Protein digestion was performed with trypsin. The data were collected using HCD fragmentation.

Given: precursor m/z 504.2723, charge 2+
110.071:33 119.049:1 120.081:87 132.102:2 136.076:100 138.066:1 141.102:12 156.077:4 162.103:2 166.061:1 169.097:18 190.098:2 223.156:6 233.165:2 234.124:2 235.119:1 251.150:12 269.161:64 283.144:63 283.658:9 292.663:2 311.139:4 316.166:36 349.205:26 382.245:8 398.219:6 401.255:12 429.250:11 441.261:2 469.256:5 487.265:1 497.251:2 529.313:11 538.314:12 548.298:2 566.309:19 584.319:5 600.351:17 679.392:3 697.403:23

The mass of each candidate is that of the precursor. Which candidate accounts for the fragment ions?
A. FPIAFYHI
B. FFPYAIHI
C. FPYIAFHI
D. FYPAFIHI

D. Per candidate, the matched b and y ions number 3 for A, 3 for B, 4 for C and 8 for D.

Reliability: secure
Assignments: 132.102 -> y1, 269.161 -> y2, 382.245 -> y3, 529.313 -> y4, 600.351 -> y5, 697.403 -> y6, 349.205 -> y6^2, 311.139 -> b2, 251.150 -> y2-H2O, 283.144 -> a2, 141.102 -> PA-CO internal, 169.097 -> PA internal, 316.166 -> PAF internal, 398.219 -> FIH internal, 429.250 -> PAFI internal, 469.256 -> AFIH internal, 566.309 -> PAFIH internal, 110.071 -> H immonium, 120.081 -> F immonium, 136.076 -> Y immonium